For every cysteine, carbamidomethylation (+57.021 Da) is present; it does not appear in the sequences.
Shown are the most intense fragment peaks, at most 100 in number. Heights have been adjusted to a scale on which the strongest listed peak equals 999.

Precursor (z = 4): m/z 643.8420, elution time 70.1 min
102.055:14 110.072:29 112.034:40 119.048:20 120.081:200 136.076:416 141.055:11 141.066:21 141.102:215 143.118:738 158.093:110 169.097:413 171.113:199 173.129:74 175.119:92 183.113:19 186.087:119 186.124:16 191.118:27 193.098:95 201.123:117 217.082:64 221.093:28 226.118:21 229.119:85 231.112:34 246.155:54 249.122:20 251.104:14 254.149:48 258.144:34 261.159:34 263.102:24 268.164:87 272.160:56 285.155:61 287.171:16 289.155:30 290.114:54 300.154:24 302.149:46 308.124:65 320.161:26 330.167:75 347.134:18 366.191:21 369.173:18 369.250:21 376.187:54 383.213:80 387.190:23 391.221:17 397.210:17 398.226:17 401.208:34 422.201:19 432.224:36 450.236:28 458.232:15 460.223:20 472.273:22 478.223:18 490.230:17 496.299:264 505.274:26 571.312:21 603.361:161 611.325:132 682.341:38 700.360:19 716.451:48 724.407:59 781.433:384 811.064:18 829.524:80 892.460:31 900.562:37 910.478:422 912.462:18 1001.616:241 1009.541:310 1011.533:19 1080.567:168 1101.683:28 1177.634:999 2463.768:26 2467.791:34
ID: GITDIAFTVGYSGLPAVEGLDLHAR
Match confidence: 0.99
Mods: none
Molecular formula: C116H182N30O36
Calculated mass: 2571.3333 Da
Matched intensity: 81%
Bond coverage: 15 of 24
From protein: Major outer sheath protein (TPE_2758, S5ZXI9)
Measured neutral mass: 2571.339 Da
Order taken from the database: G1-I2, I5-A6, F7-L14
Ion assignments: E immonium 102.055, H immonium 110.072, F immonium 120.081, Y immonium 136.076, PA-CO internal 141.102, a2 143.118, y1-NH3 158.093, PA internal 169.097, b2 171.113, TV-CO internal 173.129, y1 175.119, TV-H2O internal 183.113, GY-CO internal 193.098, TV internal 201.123, TD internal 217.082, GY internal 221.093, DI internal 229.119, FT-H2O internal 231.112, y2 246.155, FT internal 249.122, YS internal 251.104, b3-H2O 254.149, TVG internal 258.144, GLP internal 268.164, b3 272.160, GYS-H2O internal 290.114, DIA internal 300.154, AFT-H2O internal 302.149, GYS internal 308.124, AFT internal 320.161, ITD internal 330.167, y3-NH3 366.191, b4-H2O 369.173, y3 383.213, b4 387.190, y7^2 391.221, PAVE internal 397.210, y4 496.299, y9^2 505.274, b6 571.312, y5 611.325, b7-H2O 700.360, y6 724.407, y7 781.433, y8-H2O 892.460, y8 910.478, y9 1009.541, y10 1080.567, y11 1177.634

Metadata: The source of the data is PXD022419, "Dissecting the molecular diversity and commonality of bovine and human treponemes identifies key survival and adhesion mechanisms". Conditions of this sample: organism: Treponema pedis; material: cell pellet. Digestion of the proteins employed trypsin. The spectra were recorded on Q Exactive.